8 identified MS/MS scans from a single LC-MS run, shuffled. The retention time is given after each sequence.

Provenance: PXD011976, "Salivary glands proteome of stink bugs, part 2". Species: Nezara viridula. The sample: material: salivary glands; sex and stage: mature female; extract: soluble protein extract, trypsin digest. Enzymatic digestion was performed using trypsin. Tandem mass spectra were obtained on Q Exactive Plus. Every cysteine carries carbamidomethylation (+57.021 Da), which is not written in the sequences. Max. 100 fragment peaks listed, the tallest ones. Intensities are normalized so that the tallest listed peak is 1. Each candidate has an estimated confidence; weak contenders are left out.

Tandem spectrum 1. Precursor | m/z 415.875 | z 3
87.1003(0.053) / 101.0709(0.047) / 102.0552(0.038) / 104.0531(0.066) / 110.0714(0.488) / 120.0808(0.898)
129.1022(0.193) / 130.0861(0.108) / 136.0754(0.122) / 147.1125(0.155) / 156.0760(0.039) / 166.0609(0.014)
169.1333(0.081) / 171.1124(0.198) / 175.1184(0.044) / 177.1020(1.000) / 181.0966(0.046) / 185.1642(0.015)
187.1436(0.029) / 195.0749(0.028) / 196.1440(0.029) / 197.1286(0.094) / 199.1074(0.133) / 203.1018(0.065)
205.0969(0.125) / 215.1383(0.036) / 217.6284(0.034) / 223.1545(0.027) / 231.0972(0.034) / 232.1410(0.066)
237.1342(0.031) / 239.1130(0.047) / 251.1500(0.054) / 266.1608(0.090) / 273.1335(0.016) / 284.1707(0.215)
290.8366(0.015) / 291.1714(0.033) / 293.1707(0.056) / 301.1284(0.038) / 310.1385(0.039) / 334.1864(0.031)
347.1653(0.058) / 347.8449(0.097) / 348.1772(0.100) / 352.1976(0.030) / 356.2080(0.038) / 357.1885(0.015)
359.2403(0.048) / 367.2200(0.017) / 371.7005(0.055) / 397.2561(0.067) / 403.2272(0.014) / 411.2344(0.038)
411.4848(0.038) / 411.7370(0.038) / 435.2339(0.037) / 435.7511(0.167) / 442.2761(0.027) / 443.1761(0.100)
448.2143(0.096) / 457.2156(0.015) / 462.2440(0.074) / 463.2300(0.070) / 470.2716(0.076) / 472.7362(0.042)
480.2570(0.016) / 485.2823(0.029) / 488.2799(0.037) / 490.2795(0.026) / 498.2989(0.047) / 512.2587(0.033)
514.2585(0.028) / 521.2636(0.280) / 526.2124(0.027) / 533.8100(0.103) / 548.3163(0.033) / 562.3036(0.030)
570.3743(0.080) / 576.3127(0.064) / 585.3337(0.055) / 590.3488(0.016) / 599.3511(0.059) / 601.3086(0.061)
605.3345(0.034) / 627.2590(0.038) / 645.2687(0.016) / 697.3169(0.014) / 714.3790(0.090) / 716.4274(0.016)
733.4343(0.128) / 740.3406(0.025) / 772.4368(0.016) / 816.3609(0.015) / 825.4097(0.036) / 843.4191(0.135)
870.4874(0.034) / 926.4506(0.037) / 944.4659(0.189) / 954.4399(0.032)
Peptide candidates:
1. GFPTEDTTIHK (almost certain, 99%)
Identified fragments: 177.1020 a2 | 120.0808 imm(F) | 110.0714 imm(H) | 521.2636 y9++ | 284.1707 y2 | 171.1124 internal-PT-CO | 129.1022 y1-H2O | 944.4659 y8 | 147.1125 y1 | 843.4191 y7 | 199.1074 internal-PT | 205.0969 b2 | 130.0861 y1-NH3 | 443.1761 internal-PTED | 348.1772 y9+++ iso1 | 347.8449 y9+++ | 197.1286 internal-TI-H2O | 266.1608 y2-H2O | 714.3790 y6 | 397.2561 y3 | 203.1018 internal-TT | 599.3511 y5 | 251.1500 internal-IH | 498.2989 y4 | 181.0966 internal-PT-H2O | 472.7362 y8++ | 102.0552 imm(E) | 926.4506 y8-H2O | 215.1383 internal-TI | 825.4097 y7-H2O | 231.0972 internal-TE | 512.2587 y9-H2O++ | 291.1714 y5-H2O++ | 334.1864 internal-TIH-H2O | 352.1976 internal-TIH | 187.1436 internal-TI-CO | 223.1545 internal-IH-CO | 645.2687 internal-PTEDTT
RT: 19.6 min

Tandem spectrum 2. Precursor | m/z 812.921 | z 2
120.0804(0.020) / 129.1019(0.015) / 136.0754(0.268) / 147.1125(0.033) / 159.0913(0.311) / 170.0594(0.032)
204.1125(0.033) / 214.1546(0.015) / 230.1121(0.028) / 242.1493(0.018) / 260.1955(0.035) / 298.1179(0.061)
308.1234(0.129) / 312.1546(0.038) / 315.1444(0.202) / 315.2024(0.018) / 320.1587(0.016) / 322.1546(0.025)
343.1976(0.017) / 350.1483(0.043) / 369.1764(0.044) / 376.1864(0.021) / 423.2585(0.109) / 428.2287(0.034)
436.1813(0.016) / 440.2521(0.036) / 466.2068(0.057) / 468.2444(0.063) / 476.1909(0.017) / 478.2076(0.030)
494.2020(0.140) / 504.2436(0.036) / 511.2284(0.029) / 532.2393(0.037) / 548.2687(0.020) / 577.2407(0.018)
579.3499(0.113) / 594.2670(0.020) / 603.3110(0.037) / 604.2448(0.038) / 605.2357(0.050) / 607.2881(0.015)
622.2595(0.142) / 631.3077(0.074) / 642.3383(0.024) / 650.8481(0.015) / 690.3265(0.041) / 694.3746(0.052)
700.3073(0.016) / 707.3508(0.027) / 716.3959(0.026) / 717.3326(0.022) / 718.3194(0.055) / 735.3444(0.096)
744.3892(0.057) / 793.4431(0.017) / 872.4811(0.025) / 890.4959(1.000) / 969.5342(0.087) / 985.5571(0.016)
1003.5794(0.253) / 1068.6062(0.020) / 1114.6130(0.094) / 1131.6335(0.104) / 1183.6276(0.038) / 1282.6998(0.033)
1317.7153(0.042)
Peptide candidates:
1. SGYWQIPVDGVYLK (almost certain, 99%)
Identified fragments: 890.4959 y8 | 159.0913 imm(W) | 136.0754 imm(Y) | 1003.5794 y9 | 315.1444 internal-WQ | 622.2595 b5 | 494.2020 b4 | 308.1234 b3 | 579.3499 y5 | 423.2585 y3 | 1131.6335 y10 | 735.3444 b6 | 1114.6130 y10-NH3 | 631.3077 internal-PVDGVY | 468.2444 internal-PVDGV | 466.2068 a4 | 718.3194 b6-NH3 | 694.3746 y6 | 605.2357 b5-NH3 | 369.1764 internal-PVDG | 350.1483 internal-YW | 1317.7153 y11 | 604.2448 b5-H2O | 312.1546 internal-PVD | 260.1955 y2 | 428.2287 internal-WQI | 147.1125 y1 | 478.2076 internal-YWQ | 707.3508 a6 | 322.1546 internal-YW-CO | 872.4811 y8-H2O | 717.3326 b6-H2O | 594.2670 a5 | 242.1493 internal-QI | 476.1909 b4-H2O | 793.4431 y7 | 320.1587 internal-GVY | 214.1546 internal-QI-CO | 129.1019 y1-H2O | 650.8481 y11-NH3++
Probable co-eluting peptide: TGAIVDVPIGEDLLGR (2+), giving 230.1121 b3 | 343.1976 b4 | 969.5342 y9 | 1068.6062 y10 | 1183.6276 y11 | 1282.6998 y12
RT: 48.8 min

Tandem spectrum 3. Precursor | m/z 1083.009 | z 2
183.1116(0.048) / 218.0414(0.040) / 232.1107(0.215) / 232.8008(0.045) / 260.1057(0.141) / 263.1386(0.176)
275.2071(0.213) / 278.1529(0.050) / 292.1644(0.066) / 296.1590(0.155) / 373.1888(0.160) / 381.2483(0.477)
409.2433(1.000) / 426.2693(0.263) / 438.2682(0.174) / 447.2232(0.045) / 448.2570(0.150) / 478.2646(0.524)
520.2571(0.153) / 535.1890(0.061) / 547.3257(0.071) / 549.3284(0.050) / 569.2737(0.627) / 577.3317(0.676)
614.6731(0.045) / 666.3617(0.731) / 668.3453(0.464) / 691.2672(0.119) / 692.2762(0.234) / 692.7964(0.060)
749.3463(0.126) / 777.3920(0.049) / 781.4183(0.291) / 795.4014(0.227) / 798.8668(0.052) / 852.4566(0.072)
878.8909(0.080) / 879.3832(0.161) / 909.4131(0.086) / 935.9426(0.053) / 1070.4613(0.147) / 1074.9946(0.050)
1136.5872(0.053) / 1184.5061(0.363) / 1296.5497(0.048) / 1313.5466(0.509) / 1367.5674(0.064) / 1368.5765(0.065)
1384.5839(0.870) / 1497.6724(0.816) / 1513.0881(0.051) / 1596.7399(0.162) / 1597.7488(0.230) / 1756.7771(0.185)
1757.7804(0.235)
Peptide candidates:
1. (pyro)-QALLCVLAENCDEPMYKK (almost certain, 99%)
Identified fragments: 409.2433 b4 | 1384.5839 y11 | 1497.6724 y12 | 666.3617 y5 | 569.2737 b5 | 1313.5466 y10 | 381.2483 a4 | 668.3453 b6 | 1184.5061 y9 | 781.4183 b7 | 1757.7804 y14 iso1 | 1597.7488 y13 iso1 | 795.4014 y6 | 232.1107 internal-CV-CO | 275.2071 y2 | 1756.7771 y14 | 438.2682 y3 | 1596.7399 y13 | 373.1888 internal-LCV | 296.1590 b3 | 520.2571 internal-PMYK | 1070.4613 y8 | 260.1057 internal-CV | 749.3463 y12++ | 878.8909 y14++ | 852.4566 b8 | 292.1644 internal-YK | 1368.5765 y11-NH3 iso1 | 1367.5674 y11-NH3 | 692.7964 y11++ | 798.8668 y13++ | 278.1529 b3-H2O | 777.3920 y6-H2O
RT: 49.6 min

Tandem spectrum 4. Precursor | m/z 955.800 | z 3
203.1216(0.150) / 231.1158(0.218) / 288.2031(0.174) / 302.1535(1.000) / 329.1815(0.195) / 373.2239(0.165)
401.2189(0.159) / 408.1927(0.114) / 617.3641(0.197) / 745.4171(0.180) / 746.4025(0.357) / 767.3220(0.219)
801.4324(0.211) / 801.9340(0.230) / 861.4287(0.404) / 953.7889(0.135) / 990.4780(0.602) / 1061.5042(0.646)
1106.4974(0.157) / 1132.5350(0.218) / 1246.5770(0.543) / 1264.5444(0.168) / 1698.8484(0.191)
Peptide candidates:
1. VMAVPYFTEEPEIINAAEDETVELR (almost certain, 99%)
Identified fragments: 302.1535 b3 | 1061.5042 y9 | 990.4780 y8 | 1246.5770 y11 | 861.4287 y7 | 746.4025 y6 | 767.3220 internal-PYFTEE | 1132.5350 y10 | 231.1158 b2 | 617.3641 y5 | 1698.8484 y15 | 288.2031 y2 | 373.2239 a4 | 401.2189 b4 | 203.1216 a2 | 408.1927 internal-PYF
RT: 58.5 min

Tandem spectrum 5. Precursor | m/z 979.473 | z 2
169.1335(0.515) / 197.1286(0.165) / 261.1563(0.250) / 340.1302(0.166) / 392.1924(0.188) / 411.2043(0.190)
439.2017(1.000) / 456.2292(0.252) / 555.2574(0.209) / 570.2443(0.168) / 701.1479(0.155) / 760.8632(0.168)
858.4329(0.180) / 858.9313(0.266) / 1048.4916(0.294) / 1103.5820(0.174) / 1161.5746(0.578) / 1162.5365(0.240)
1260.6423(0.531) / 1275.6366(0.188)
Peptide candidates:
1. (pyro)-QMPVMQVLDHIQYMNK (almost certain, 99%)
Identified fragments: 439.2017 b4 | 1161.5746 y9 | 1260.6423 y10 | 169.1335 internal-PV-CO | 1048.4916 y8 | 858.9313 y14++ iso1 | 456.2292 internal-PVMQ | 261.1563 y2 | 1162.5365 b10 | 555.2574 y4 | 411.2043 a4 | 1275.6366 b11 | 392.1924 y3 | 858.4329 y14++ | 570.2443 b5 | 340.1302 b3 | 197.1286 internal-PV
RT: 61.6 min

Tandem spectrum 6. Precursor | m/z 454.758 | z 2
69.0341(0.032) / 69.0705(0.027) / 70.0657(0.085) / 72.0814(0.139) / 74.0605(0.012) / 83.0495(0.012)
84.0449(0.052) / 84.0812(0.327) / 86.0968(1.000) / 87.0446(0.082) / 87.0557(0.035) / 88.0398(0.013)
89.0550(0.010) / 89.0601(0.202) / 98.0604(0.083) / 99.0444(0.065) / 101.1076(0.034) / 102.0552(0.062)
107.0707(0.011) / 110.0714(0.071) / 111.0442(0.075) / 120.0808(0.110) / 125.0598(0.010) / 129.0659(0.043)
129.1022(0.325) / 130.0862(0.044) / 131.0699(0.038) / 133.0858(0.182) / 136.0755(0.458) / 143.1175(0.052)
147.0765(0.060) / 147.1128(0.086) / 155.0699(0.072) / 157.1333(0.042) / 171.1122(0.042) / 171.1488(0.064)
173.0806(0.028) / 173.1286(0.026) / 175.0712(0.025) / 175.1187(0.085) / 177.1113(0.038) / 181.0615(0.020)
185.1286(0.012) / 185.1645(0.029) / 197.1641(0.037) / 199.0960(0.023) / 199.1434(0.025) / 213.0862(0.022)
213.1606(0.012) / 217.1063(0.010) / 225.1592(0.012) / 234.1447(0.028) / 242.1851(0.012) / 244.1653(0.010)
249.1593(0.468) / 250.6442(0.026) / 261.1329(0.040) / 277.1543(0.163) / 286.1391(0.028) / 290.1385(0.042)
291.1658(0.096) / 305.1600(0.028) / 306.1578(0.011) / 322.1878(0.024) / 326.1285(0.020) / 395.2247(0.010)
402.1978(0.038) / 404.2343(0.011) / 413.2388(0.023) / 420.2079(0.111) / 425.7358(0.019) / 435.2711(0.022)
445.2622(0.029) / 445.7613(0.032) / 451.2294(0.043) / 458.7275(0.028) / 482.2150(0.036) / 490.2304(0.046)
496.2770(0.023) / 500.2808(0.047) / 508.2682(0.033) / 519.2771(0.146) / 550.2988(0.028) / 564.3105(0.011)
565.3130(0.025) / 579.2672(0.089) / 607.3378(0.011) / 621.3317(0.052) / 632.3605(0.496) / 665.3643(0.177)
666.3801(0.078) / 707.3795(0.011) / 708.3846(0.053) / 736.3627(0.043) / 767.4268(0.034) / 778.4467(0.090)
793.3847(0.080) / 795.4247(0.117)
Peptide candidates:
1. LYLVEGSK (almost certain, 99%)
Identified fragments: 86.0968 imm(L/I) | 632.3605 y6 | 249.1593 a2 | 136.0755 imm(Y) | 84.0812 imm(K-NH3) | 129.1022 y1-H2O | 277.1543 b2 | 519.2771 y5 | 72.0814 imm(V) | 795.4247 y7 | 420.2079 y4 | 291.1658 y3 | 147.1128 y1 | 102.0552 imm(E) | 84.0449 imm(E-H2O) | 130.0862 y1-NH3 | 402.1978 y4-H2O | 101.1076 imm(K) | 185.1645 internal-LV-CO | 234.1447 y2 | 286.1391 internal-VEG | 213.1606 internal-LV
RT: 23.6 min

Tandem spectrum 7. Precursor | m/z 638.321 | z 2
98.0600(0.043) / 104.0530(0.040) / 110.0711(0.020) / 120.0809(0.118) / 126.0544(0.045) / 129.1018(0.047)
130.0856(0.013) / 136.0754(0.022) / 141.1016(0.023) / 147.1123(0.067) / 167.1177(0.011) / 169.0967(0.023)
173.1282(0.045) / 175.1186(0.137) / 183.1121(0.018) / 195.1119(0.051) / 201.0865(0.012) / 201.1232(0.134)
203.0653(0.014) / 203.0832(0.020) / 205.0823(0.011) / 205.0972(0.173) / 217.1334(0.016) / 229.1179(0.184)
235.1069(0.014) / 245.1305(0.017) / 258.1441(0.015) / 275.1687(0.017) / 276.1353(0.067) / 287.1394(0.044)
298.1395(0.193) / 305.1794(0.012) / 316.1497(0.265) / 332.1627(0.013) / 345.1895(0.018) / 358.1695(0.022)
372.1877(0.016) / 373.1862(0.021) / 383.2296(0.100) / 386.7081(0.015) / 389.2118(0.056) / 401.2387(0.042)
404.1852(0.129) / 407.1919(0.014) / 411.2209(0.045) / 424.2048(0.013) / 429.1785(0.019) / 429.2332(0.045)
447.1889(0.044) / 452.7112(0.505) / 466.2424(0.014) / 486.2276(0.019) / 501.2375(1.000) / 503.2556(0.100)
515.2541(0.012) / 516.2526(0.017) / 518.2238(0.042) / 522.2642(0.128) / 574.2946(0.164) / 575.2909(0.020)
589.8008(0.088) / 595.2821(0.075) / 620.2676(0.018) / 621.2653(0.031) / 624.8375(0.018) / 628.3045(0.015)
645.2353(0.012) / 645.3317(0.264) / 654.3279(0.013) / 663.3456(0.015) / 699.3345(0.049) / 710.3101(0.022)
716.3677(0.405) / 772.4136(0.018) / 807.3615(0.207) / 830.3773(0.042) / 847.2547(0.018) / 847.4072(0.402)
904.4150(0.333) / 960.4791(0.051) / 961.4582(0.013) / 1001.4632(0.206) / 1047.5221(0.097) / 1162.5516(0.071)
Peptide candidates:
1. IDSLMAAANNQK (almost certain, 99%)
Identified fragments: 716.3677 y7 | 847.4072 y8 | 316.1497 b3 | 645.3317 y6 | 1001.4632 b10 | 298.1395 b3-H2O | 229.1179 b2 | 574.2946 y5 | 201.1232 a2 | 503.2556 y4 | 1047.5221 y10 | 1162.5516 y11 | 147.1123 y1 | 389.2118 y3 | 960.4791 y9 | 699.3345 y7-NH3 | 129.1018 y1-H2O | 411.2209 b4-H2O | 429.2332 b4 | 447.1889 internal-DSLM | 830.3773 y8-NH3 | 401.2387 a4 | 104.0530 imm(M) | 203.0832 internal-MA | 486.2276 y4-NH3 | 245.1305 internal-LM | 275.1687 y2 | 372.1877 y3-NH3 | 628.3045 y6-NH3 | 258.1441 y2-NH3 | 203.0653 internal-DS | 332.1627 internal-SLM | 424.2048 y8++ | 130.0856 y1-NH3 | 515.2541 y10-H2O++
Probable co-eluting peptide: FGAPPPDEAYGR (2+), giving 175.1186 y1 | 205.0972 b2 | 276.1353 b3 | 373.1862 b4 | 466.2424 y4 | 595.2821 y5 | 710.3101 y6 | 807.3615 y7 | 904.4150 y8
RT: 22.4 min

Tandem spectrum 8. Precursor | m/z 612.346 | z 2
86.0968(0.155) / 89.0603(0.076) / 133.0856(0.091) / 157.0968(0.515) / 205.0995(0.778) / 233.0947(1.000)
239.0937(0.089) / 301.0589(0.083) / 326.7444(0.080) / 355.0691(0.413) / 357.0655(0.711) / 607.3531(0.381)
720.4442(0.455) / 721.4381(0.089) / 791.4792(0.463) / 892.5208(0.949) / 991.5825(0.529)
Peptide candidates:
1. TMVTALTALFR (almost certain, 99%)
Identified fragments: 233.0947 b2 | 892.5208 y8 | 205.0995 a2 | 991.5825 y9 | 791.4792 y7 | 720.4442 y6 | 607.3531 y5 | 86.0968 imm(L/I)
RT: 57.2 min